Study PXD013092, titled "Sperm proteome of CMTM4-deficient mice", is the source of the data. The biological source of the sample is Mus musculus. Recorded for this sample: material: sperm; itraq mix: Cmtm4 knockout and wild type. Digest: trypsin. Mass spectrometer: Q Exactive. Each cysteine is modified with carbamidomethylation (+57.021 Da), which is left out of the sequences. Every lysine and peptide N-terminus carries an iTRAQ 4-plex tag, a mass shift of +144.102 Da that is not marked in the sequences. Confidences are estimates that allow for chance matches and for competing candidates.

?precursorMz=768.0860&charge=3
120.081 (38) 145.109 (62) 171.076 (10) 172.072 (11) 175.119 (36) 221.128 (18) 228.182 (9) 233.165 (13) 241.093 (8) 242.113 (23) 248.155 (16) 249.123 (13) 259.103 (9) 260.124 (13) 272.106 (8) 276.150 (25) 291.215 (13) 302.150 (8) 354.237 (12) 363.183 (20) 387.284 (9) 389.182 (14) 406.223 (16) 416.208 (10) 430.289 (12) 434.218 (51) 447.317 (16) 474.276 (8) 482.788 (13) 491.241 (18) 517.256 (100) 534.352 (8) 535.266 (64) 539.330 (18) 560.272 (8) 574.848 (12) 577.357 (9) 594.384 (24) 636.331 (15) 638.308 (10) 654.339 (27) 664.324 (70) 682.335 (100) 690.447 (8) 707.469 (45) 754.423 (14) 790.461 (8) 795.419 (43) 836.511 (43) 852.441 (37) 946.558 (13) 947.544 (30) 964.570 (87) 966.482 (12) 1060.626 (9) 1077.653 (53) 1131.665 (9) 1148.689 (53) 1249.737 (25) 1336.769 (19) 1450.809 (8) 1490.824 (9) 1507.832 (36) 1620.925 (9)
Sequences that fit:
#1 MSATFIGNSTAIQELFKR	fairly confident
Mods: only the fixed ones
Calculated mass: 2301.2395 Da
Precursor error: -1.4 ppm
Intensity explained: 90%
Measured neutral mass: 2301.236 Da
Assigned peaks:
120.081 (38) [imm F] 145.109 (62) [whole tag] 171.076 (10) [?] 172.072 (11) [internal-GN] 175.119 (36) [y1] 221.128 (18) [internal-TF-CO] 228.182 (9) [?] 233.165 (13) [?] 241.093 (8) [internal-GNS-H2O] 242.113 (23) [internal-SAT-H2O] 248.155 (16) [a1] 249.123 (13) [internal-TF] 259.103 (9) [internal-GNS] 260.124 (13) [internal-SAT] 272.106 (8) [?] 276.150 (25) [b1] 291.215 (13) [?] 302.150 (8) [?] 354.237 (12) [y4^2] 363.183 (20) [b2] 387.284 (9) [?] 389.182 (14) [?] 406.223 (16) [a3] 416.208 (10) [b3-H2O] 430.289 (12) [y2-NH3] 434.218 (51) [b3] 447.317 (16) [y2] 474.276 (8) [y6-NH3^2] 482.788 (13) [y6^2] 491.241 (18) [?] 517.256 (100) [b4-H2O] 534.352 (8) [?] 535.266 (64) [b4] 539.330 (18) [y7^2] 560.272 (8) [?] 574.848 (12) [y8^2] 577.357 (9) [y3-NH3] 594.384 (24) [y3] 636.331 (15) [?] 638.308 (10) [?] 654.339 (27) [a5] 664.324 (70) [b5-H2O] 682.335 (100) [b5] 690.447 (8) [y4-NH3] 707.469 (45) [y4] 754.423 (14) [y12^2] 790.461 (8) [?] 795.419 (43) [b6] 836.511 (43) [y5] 852.441 (37) [b7] 946.558 (13) [y6-H2O] 947.544 (30) [y6-NH3] 964.570 (87) [y6] 966.482 (12) [b8] 1060.626 (9) [y7-NH3] 1077.653 (53) [y7] 1131.665 (9) [y8-NH3] 1148.689 (53) [y8] 1249.737 (25) [y9] 1336.769 (19) [y10] 1450.809 (8) [y11] 1490.824 (9) [?] 1507.832 (36) [y12] 1620.925 (9) [y13]